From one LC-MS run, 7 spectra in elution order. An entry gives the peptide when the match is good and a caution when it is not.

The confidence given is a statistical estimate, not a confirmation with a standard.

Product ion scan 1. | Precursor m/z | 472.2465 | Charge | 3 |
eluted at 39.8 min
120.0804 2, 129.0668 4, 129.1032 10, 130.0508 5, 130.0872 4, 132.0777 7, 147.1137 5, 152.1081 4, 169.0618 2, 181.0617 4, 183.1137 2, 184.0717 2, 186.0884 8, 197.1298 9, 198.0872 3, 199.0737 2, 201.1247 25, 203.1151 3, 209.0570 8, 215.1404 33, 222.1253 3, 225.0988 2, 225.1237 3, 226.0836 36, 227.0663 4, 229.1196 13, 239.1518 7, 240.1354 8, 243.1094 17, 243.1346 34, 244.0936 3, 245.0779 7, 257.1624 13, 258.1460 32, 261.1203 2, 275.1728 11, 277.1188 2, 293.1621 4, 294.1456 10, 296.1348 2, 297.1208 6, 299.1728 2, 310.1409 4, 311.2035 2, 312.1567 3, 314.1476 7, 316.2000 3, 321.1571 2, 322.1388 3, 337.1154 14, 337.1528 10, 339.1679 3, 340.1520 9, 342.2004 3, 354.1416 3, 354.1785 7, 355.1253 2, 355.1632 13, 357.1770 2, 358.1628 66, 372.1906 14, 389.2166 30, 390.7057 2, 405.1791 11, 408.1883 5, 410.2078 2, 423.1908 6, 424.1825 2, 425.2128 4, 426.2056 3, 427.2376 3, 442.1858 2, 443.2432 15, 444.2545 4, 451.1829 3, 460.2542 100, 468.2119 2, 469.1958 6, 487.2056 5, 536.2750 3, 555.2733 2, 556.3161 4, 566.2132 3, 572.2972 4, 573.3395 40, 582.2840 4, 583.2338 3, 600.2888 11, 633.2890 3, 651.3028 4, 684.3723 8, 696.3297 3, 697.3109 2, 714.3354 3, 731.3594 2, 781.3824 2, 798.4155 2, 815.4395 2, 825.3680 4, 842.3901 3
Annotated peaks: 147.1137 is y1 +K | 275.1728 is y2 +Q | 389.2166 is y3 +N | 460.2542 is y4 +A | 573.3395 is y5 +L | 815.4395 is y7 +NQ | 243.1346 is b2 +LE | 358.1628 is b3 +D | 600.2888 is b5 +LE | 714.3354 is b6 +N | 842.3901 is b7 +Q | 129.1032 is y1-18 | 130.0872 is y1-17 | 257.1624 is y2-18 | 258.1460 is y2-17 | 372.1906 is y3-17 | 556.3161 is y5-17 | 684.3723 is y6-17 | 798.4155 is y7-17 | 225.1237 is b2-18 | 340.1520 is b3-18 | 582.2840 is b5-18 | 696.3297 is b6-18 | 697.3109 is b6-17 | 825.3680 is b7-17 | 215.1404 is a2 | 572.2972 is a5 | 186.0884 is internal-AN | 201.1247 is internal-DL-28 | 226.0836 is internal-EN-18 | 227.0663 is internal-ED-18 | 229.1196 is internal-DL | 243.1094 is internal-NQ | 244.0936 is internal-EN | 245.0779 is internal-ED | 299.1728 is internal-LAN | 314.1476 is internal-ANQ | 339.1679 is internal-LEN-18 | 357.1770 is internal-LEN | 487.2056 is internal-EDLE
ID: LEDLENQLANQK
ID confidence: 0.98
Matched intensity: 69% | Bond coverage: 9 of 11 | Order not shown by the fragments: L1-E2, L4-E5

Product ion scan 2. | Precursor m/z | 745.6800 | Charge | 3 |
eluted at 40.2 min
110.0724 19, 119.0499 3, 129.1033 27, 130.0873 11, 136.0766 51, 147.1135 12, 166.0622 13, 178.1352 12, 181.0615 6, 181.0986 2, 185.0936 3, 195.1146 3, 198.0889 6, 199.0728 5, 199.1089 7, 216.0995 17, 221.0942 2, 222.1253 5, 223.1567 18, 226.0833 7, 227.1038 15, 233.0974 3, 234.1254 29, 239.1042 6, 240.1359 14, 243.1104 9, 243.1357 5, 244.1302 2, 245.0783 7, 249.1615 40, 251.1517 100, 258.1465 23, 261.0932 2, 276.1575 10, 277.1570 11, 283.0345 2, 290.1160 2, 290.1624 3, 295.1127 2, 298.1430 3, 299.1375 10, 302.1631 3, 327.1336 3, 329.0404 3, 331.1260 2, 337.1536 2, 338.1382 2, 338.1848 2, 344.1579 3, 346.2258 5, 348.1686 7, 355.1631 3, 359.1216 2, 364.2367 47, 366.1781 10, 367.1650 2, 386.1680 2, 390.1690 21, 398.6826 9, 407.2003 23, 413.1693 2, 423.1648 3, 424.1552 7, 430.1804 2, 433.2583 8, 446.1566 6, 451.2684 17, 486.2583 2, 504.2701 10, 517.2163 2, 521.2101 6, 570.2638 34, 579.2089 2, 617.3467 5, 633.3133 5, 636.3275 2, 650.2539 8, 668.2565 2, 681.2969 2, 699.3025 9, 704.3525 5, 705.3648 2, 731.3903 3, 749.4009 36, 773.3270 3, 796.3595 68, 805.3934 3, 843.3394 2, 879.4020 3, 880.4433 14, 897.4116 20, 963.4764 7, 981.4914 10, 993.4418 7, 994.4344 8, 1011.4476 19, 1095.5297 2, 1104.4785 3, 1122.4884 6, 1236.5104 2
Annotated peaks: 147.1135 is y1 +K | 276.1575 is y2 +E | 407.2003 is y3 +M | 570.2638 is y4 +Y | 699.3025 is y5 +E | 796.3595 is y6 +P | 398.6826 is y6^2 | 897.4116 is y7 +T | 1011.4476 is y8 +N | 251.1517 is b2 +LH | 364.2367 is b3 +I | 451.2684 is b4 +S | 749.4009 is b7 +PSN | 880.4433 is b8 +M | 981.4914 is b9 +T | 1095.5297 is b10 +N | 129.1033 is y1-18 | 130.0873 is y1-17 | 258.1465 is y2-18 | 390.1690 is y3-17 | 681.2969 is y5-18 | 879.4020 is y7-18 | 993.4418 is y8-18 | 994.4344 is y8-17 | 1122.4884 is y9-17 | 1236.5104 is y10-17 | 346.2258 is b3-18 | 433.2583 is b4-18 | 617.3467 is b6-18 | 731.3903 is b7-18 | 963.4764 is b9-18 | 223.1567 is a2 | 181.0986 is internal-TP-18 | 185.0936 is internal-SP | 198.0889 is internal-TN-18 | 199.1089 is internal-TP | 216.0995 is internal-TN | 227.1038 is internal-PE | 233.0974 is internal-MT | 243.1104 is internal-NQ | 261.0932 is internal-ME | 295.1127 is internal-YM | 299.1375 is internal-PSN | 338.1848 is internal-HIS | 344.1579 is internal-TNQ | 386.1680 is internal-SPSN | 424.1552 is internal-EYM | 430.1804 is internal-PSNM | 521.2101 is internal-PEYM | 650.2539 is internal-PEYME | 110.0724 is H immonium | 136.0766 is Y immonium
ID: LHISPSNMTNQNTPEYMEK via the M+1 peak
ID confidence: 0.80
Not ruled out: LHISPSNMTNQ[Deamidated]NTPEYMEK 0.05
Deamidation and a 13C precursor both add about 1 Da.

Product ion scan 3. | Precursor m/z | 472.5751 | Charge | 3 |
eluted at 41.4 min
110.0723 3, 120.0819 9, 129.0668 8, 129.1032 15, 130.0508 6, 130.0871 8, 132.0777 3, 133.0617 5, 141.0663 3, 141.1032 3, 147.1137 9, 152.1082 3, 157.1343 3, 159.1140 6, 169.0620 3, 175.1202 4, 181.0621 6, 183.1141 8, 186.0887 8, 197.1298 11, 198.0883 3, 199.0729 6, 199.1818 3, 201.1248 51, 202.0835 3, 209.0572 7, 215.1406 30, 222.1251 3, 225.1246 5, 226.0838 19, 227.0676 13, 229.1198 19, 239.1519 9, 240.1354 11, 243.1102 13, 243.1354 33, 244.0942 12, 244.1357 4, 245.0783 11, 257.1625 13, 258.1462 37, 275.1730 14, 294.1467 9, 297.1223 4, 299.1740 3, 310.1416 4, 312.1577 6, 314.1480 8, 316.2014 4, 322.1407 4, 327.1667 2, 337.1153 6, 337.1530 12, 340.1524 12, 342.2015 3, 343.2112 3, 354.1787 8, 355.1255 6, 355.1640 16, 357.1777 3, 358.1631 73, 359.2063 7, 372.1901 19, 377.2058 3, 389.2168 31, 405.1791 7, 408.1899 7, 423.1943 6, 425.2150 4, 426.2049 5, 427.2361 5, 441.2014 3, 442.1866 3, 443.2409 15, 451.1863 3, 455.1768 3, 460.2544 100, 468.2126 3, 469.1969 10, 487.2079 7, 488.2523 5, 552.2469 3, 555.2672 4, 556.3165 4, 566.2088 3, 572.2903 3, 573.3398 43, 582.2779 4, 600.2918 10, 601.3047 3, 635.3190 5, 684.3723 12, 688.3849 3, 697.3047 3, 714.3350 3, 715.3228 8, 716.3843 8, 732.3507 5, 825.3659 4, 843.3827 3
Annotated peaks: 147.1137 is y1 +K | 275.1730 is y2 +Q | 389.2168 is y3 +N | 460.2544 is y4 +A | 573.3398 is y5 +L | 243.1354 is b2 +LE | 358.1631 is b3 +D | 600.2918 is b5 +LE | 715.3228 is b6 +N[Deamidated] | 843.3827 is b7 +Q | 129.1032 is y1-18 | 130.0871 is y1-17 | 257.1625 is y2-18 | 258.1462 is y2-17 | 372.1901 is y3-17 | 556.3165 is y5-17 | 684.3723 is y6-17 | 225.1246 is b2-18 | 340.1524 is b3-18 | 582.2779 is b5-18 | 697.3047 is b6-18 | 825.3659 is b7-18 | 215.1406 is a2 | 186.0887 is internal-AN | 201.1248 is internal-DL-28 | 227.0676 is internal-ED-18 | 229.1198 is internal-DL | 243.1102 is internal-NQ | 244.0942 is internal-N[Deamidated]Q | 245.0783 is internal-ED | 299.1740 is internal-LAN | 314.1480 is internal-ANQ | 357.1777 is internal-N[Deamidated]QL | 427.2361 is internal-QLAN | 487.2079 is internal-EDLE
ID: LEDLEN[Deamidated]QLANQK
ID confidence: 0.70
Not ruled out: LEDLENQ[Deamidated]LANQK 0.25
These differ only in where the modification sits.

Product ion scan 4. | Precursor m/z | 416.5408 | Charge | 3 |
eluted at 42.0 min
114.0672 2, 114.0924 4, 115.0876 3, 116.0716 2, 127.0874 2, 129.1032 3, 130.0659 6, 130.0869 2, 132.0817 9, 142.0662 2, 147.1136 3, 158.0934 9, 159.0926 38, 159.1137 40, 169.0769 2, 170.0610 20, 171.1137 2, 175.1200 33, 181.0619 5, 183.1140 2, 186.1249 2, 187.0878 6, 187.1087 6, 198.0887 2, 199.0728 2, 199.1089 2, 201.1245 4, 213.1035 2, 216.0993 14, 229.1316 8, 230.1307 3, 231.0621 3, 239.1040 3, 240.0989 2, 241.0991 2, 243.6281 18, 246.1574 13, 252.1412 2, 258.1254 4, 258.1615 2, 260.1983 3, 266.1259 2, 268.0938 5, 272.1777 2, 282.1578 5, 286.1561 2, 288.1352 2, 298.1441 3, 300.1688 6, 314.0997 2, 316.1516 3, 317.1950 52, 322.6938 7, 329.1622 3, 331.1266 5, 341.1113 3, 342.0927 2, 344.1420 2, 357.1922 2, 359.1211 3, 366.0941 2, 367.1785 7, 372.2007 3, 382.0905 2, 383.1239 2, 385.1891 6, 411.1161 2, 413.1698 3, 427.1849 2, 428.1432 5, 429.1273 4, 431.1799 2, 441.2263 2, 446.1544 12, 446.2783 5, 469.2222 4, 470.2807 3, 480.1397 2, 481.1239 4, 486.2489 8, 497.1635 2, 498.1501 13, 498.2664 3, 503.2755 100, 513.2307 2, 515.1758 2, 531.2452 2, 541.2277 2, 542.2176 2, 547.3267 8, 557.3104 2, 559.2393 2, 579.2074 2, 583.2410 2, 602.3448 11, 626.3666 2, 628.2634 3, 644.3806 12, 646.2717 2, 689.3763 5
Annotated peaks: 175.1200 is y1 +R | 246.1574 is y2 +A | 317.1950 is y3 +A | 503.2755 is y4 +W | 252.1412 is y4^2 | 602.3448 is y5 +V | 689.3763 is y6 +S | 216.0993 is b2 +SQ | 331.1266 is b3 +D | 446.1544 is b4 +D | 559.2393 is b5 +I | 646.2717 is b6 +S | 158.0934 is y1-17 | 229.1316 is y2-17 | 300.1688 is y3-17 | 486.2489 is y4-17 | 243.6281 is y4-17^2 | 198.0887 is b2-18 | 199.0728 is b2-17 | 314.0997 is b3-17 | 428.1432 is b4-18 | 429.1273 is b4-17 | 541.2277 is b5-18 | 542.2176 is b5-17 | 628.2634 is b6-18 | 531.2452 is a5 | 159.1137 is internal-SV-28 | 183.1140 is internal-IS-18 | 187.1087 is internal-SV | 201.1245 is internal-IS | 230.1307 is internal-WA-28 | 231.0621 is internal-DD | 258.1254 is internal-WA | 258.1615 is internal-VW-28 | 286.1561 is internal-VW | 298.1441 is internal-DIS-18 | 316.1516 is internal-DIS | 329.1622 is internal-WAA | 357.1922 is internal-VWA | 359.1211 is internal-QDD | 431.1799 is internal-DDIS | 159.0926 is W immonium
ID: SQDDISVWAAR
ID confidence: 0.99
Matched intensity: 67% | Bond coverage: 9 of 10 | Order not shown by the fragments: S1-Q2

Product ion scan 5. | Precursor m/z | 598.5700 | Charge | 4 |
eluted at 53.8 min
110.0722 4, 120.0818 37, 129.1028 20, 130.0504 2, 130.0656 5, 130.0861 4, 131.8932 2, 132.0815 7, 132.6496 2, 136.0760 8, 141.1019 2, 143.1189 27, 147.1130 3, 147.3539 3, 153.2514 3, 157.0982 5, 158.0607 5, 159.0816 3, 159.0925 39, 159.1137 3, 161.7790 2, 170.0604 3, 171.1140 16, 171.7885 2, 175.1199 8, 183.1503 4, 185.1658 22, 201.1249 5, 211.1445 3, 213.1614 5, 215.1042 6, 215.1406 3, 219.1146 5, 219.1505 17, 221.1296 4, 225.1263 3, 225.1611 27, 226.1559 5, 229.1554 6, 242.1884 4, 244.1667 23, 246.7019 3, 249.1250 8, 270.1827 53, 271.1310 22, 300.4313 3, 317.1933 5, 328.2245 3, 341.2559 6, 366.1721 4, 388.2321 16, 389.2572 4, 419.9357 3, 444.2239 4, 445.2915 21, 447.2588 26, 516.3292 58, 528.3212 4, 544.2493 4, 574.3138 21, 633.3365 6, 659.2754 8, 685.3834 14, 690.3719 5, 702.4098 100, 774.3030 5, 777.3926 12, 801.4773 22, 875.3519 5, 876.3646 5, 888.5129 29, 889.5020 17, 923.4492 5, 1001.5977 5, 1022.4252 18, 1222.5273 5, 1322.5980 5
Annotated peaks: 147.1130 is y1 +K | 445.2915 is y4 +ARA | 516.3292 is y5 +A | 702.4098 is y6 +W | 801.4773 is y7 +V | 888.5129 is y8 +S | 1001.5977 is y9 +I | 157.0982 is b2 +VG | 270.1827 is b3 +L | 130.0861 is y1-17 | 201.1249 is y2-17 | 685.3834 is y6-17 | 129.1028 is a2 | 242.1884 is a3 | 143.1189 is internal-GL-28 | 171.1140 is internal-GL | 185.1658 is internal-LV-28 | 213.1614 is internal-LV | 221.1296 is internal-FT-28 | 249.1250 is internal-FT | 444.2239 is internal-SVWA | 120.0818 is F immonium | 159.0925 is W immonium
ID: VGLVFTDGRSQDDISVWAARAK
ID confidence: 0.90
Matched intensity: 56% | Bond coverage: 9 of 21 | Order not shown by the fragments: V1-G2, V4-D13, A19-A21

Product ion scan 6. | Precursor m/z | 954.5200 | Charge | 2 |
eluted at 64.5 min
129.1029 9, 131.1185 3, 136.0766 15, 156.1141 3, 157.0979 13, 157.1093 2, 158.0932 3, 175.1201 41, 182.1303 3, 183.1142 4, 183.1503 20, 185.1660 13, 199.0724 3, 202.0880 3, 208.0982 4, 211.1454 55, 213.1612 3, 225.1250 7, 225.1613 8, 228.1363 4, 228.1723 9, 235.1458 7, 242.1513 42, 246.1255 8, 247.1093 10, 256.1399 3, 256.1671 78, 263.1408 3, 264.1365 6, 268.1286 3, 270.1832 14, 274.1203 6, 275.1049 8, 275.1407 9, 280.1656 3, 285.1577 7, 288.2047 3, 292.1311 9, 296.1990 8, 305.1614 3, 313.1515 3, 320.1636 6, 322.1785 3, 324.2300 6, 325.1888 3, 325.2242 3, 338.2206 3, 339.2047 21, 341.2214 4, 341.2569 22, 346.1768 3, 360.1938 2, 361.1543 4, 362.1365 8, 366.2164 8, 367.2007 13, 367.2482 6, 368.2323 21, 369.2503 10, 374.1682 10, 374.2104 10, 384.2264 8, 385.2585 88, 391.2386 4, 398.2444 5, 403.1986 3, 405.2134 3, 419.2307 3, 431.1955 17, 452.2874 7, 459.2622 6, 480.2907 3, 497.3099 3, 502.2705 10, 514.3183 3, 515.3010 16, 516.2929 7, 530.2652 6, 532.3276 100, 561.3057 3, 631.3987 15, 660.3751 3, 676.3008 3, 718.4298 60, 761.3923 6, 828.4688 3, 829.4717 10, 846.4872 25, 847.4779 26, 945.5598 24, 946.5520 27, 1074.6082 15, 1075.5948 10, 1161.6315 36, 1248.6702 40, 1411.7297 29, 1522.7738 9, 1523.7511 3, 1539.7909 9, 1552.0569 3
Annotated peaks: 175.1201 is y1 +R | 288.2047 is y2 +L | 385.2585 is y3 +P | 532.3276 is y4 +F | 631.3987 is y5 +V | 718.4298 is y6 +S | 846.4872 is y7 +Q | 945.5598 is y8 +V | 1074.6082 is y9 +Q[Deamidated] | 1161.6315 is y10 +S | 1248.6702 is y11 +S | 1411.7297 is y12 +Y | 1539.7909 is y13 +Q | 157.0979 is b2 +VG | 256.1671 is b3 +V | 369.2503 is b4 +I | 497.3099 is b5 +Q | 660.3751 is b6 +Y | 157.1093 is y1-18 | 158.0932 is y1-17 | 367.2482 is y3-18 | 368.2323 is y3-17 | 514.3183 is y4-18 | 515.3010 is y4-17 | 1522.7738 is y13-17 | 761.3923 is y13-18^2 | 129.1029 is a2 | 228.1723 is a3 | 341.2569 is a4 | 183.1503 is internal-PL-28 | 185.1660 is internal-VI-28 | 211.1454 is internal-PL | 213.1612 is internal-VI | 228.1363 is internal-VQ | 242.1513 is internal-IQ | 264.1365 is internal-QY-28 | 270.1832 is internal-GVI | 292.1311 is internal-QY | 341.2214 is internal-VIQ | 398.2444 is internal-GVIQ | 405.2134 is internal-IQY | 136.0766 is Y immonium
ID: VGVIQYSSQ[Deamidated]VQSVFPLR
ID confidence: 0.95
Matched intensity: 70% | Bond coverage: 15 of 16 | Order not shown by the fragments: V1-G2

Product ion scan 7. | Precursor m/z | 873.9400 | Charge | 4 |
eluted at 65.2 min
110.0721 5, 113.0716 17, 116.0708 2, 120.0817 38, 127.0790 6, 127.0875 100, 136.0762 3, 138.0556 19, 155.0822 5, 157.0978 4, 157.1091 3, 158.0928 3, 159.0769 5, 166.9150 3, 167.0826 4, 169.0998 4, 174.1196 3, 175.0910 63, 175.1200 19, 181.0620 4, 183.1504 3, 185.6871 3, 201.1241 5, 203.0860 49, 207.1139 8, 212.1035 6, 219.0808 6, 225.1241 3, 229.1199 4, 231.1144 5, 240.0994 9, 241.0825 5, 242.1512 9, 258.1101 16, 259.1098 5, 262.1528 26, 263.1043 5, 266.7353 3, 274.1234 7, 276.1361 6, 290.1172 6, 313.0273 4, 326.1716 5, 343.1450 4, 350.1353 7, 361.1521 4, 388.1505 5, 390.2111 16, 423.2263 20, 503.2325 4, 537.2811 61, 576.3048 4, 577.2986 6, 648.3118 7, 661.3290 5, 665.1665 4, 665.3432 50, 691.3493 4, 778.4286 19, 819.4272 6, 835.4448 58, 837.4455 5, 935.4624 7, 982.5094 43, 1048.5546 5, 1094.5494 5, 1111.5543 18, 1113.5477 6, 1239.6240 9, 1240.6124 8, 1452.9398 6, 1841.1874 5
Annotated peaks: 175.1200 is y1 +R | 262.1528 is y2 +S | 390.2111 is y3 +Q | 537.2811 is y4 +F | 665.3432 is y5 +Q | 778.4286 is y6 +L | 835.4448 is y7 +G | 982.5094 is y8 +F | 1111.5543 is y9 +E | 1239.6240 is y10 +Q | 157.1091 is y1-18 | 158.0928 is y1-17 | 648.3118 is y5-17 | 1094.5494 is y9-17 | 159.0769 is internal-AS | 175.0910 is internal-MA-28 | 201.1241 is internal-LD-28 | 203.0860 is internal-MA | 229.1199 is internal-LD | 240.0994 is internal-QE-18 | 242.1512 is internal-IQ | 258.1101 is internal-QE | 263.1043 is internal-FD | 276.1361 is internal-QF | 290.1172 is internal-MAS | 326.1716 is internal-PLD | 350.1353 is internal-SFD | 423.2263 is internal-PPLD | 691.3493 is internal-PLDEHV | 110.0721 is H immonium | 120.0817 is F immonium
ID: [Acetyl]-AMASPPLDEHVFLVESFDLIQEFGLQFQSR
ID confidence: 0.90
Matched intensity: 65% | Bond coverage: 10 of 29 | Order not shown by the fragments: A1-I20

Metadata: Derived from Homo sapiens. The proteins were cleaved with trypsin. Fragmentation was carried out by HCD.